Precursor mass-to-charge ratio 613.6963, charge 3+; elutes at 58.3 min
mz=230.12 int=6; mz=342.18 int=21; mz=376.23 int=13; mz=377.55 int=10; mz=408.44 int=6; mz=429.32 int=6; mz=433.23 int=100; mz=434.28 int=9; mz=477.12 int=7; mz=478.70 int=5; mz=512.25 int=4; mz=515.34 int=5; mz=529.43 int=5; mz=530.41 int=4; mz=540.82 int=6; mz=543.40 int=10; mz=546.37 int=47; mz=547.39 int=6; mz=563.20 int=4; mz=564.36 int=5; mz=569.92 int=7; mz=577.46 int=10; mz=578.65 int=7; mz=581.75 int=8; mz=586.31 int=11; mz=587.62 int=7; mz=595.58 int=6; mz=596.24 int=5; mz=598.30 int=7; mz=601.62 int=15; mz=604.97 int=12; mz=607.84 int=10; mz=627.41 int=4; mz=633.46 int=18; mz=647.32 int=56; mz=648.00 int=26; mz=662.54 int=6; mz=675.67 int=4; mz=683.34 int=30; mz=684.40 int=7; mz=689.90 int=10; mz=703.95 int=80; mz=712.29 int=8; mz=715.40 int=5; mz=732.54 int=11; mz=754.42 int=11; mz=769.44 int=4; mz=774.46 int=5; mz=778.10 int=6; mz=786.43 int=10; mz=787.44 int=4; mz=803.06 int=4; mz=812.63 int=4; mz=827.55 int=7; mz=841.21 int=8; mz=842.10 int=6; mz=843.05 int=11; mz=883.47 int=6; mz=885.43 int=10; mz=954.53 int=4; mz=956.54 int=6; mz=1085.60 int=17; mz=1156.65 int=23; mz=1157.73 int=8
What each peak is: y1 +K[TMT6plex] at 376.23; y2 +G at 433.23; y3 +L at 546.37; y4 +H at 683.34; y4++ at 342.18; y5 +A at 754.42; y6 +E at 883.47; y7 +A at 954.53; y10++ +EAV at 627.41; b3 +[TMT6plex]-KLD at 586.31; b4 +E at 715.40; b5 +A at 786.43; b6 +V at 885.43; b7 +A at 956.54; b7++ at 478.70; b8 +E at 1085.60; b8++ at 543.40; b9 +A at 1156.65; b10++ +H at 647.32; b11++ +L at 703.95; b5-NH3 at 769.44; b12++ or y12-H2O++ at 732.54; prec-H2O+++ at 607.84; y2 13C at 434.28; y3 13C at 547.39; y4 13C at 684.40; b5 13C at 787.44; b9 13C at 1157.73
Likeliest peptide: [TMT6plex]-KLDEAVAEAHLGK[TMT6plex] (confidence 55%); or K[TMT6plex]LDEAVAEAHLGK[TMT6plex] (confidence 45%)
Neutral mass: 1838.067 Da

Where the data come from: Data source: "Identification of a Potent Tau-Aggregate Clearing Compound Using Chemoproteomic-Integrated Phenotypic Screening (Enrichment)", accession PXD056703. Taxon: Homo sapiens. Conditions of this sample: strain: SH-SY5Y; material: cell lysate; extract: streptavidin enrichment of probe-labelled proteins. The enzyme used for digestion was trypsin. Fragment spectra were generated by CID and measured on Orbitrap Fusion Lumos. Fragment m/z values are accurate only to about 0.5.